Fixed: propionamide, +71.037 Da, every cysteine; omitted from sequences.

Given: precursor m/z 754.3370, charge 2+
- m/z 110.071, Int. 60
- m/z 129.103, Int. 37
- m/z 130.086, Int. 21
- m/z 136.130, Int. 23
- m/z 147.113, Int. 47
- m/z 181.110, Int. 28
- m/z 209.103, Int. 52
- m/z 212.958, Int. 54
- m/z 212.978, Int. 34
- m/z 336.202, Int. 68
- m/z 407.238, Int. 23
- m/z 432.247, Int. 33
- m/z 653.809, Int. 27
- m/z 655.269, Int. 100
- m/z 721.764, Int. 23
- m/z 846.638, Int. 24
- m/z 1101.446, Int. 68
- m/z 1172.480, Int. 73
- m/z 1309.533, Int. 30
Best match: VVHAFDM[Dioxidation]EDLGDK
Match probability: 0.40
Measured neutral mass: 1506.659 Da
Marked peaks:
- m/z 110.071, Int. 60 [imm. H]
- m/z 129.103, Int. 37 [y(1)-H2O+]
- m/z 130.086, Int. 21 [y(1)-NH3+]
- m/z 136.130, Int. 23 [?]
- m/z 147.113, Int. 47 [y(1)+]
- m/z 181.110, Int. 28 [internal-HA-CO]
- m/z 209.103, Int. 52 [internal-HA]
- m/z 212.958, Int. 54 [?]
- m/z 212.978, Int. 34 [?]
- m/z 336.202, Int. 68 [b(3)+]
- m/z 407.238, Int. 23 [b(4)+]
- m/z 432.247, Int. 33 [y(4)+]
- m/z 653.809, Int. 27 [?]
- m/z 655.269, Int. 100 [y(11)++]
- m/z 721.764, Int. 23 [?]
- m/z 846.638, Int. 24 [?]
- m/z 1101.446, Int. 68 [y(9)+]
- m/z 1172.480, Int. 73 [y(10)+]
- m/z 1309.533, Int. 30 [y(11)+]

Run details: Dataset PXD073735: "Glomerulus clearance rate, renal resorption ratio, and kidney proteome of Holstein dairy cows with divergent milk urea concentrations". Organism of origin: Bos taurus. Conditions of this sample: strain: German Holstein; material: kidney cortex and medulla; medium: total mixed ration, 15% crude protein. enzyme=trypsin. The instrument used was Q Exactive HF.